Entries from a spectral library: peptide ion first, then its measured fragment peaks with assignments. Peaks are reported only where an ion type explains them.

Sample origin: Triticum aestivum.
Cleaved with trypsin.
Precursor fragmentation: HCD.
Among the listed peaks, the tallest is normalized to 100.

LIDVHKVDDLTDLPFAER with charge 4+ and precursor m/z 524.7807
110.072	10	imm. H
120.081	27	imm. F
175.119	40	y1
197.129	6	int LT-H2O
199.181	91	a2
201.124	14	int ID-CO
215.140	16	int LT
217.134	23	int PF-CO
227.176	19	b2
229.118	6	int ID
245.130	13	int PF
304.166	5	y2
310.164	62	y5++
342.205	12	b3
375.199	45	y3
505.242	6	y4-NH3
518.281	9	b9++
522.268	81	y4
578.335	8	b5
619.321	100	y5
682.862	19	b12++
920.522	5	b8
1035.551	9	b9
Match probability: 99%

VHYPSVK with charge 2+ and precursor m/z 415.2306
110.072	100	imm. H
129.102	97	y1-H2O
130.086	62	y1-NH3
136.076	25	imm. Y
147.113	71	y1
157.097	8	int PS-CO
185.093	11	int PS
209.141	22	a2
237.135	89	b2
246.181	16	y2
266.152	11	int PSV-H2O
273.135	19	int HY-CO
284.161	8	int PSV
301.132	38	int HY
315.207	13	y3-H2O
333.213	10	y3
365.698	74	y6++
400.195	42	b3
430.269	45	y4
575.317	17	y5-H2O
584.278	10	b5
593.331	59	y5
Match probability: 99%

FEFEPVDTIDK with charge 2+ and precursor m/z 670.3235
120.081	100	imm. F
129.103	2	y1-H2O
130.087	2	y1-NH3
147.114	3	y1
169.134	5	int PV-CO
197.130	5	int PV
217.083	1	int DT
244.132	1	y2-H2O
249.124	78	a2
259.110	2	b2-H2O
262.141	9	y2
277.119	76	b2
312.156	14	int PVD
374.175	1	int FEP
375.225	4	y3
394.214	9	y7++
413.204	14	int PVDT
424.187	7	b3
445.196	2	int DTID
476.274	13	y4
526.287	3	int PVDTI
591.299	16	y5
641.314	7	int PVDTID
690.371	5	y6
769.411	4	y7-H2O
787.422	60	y7
898.461	6	y8-H2O
916.465	7	y8
1063.533	17	y9
1174.575	2	y10-H2O
Match probability: 99%

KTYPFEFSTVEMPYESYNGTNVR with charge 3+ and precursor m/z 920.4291
120.081	53	imm. F
136.076	72	imm. Y
175.120	99	y1
201.124	15	int TV
233.131	45	int YP-CO
261.126	36	int YP
274.188	17	y2
390.164	24	int PYE
393.211	13	b3
546.308	25	y5
660.344	39	y6
766.389	19	b6
823.405	50	y7
910.443	82	y8
914.422	16	precursor-H2O+++
1039.489	55	y9
1083.532	20	b9-H2O
1084.502	20	b9-NH3
1101.533	23	b9
1200.596	21	b10
1202.566	44	y10
1299.600	100	y11
1329.641	35	b11
1430.656	19	y12
Match probability: 99%

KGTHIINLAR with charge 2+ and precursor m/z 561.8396
110.072	23	imm. H
112.087	3	imm. R-NH3
157.110	2	y1-H2O
158.093	7	y1-NH3
175.119	22	y1
229.130	7	y2-NH3
246.157	100	y2
586.369	5	y5
699.455	4	y6
836.518	2	y7
994.584	2	y9
Match probability: 99%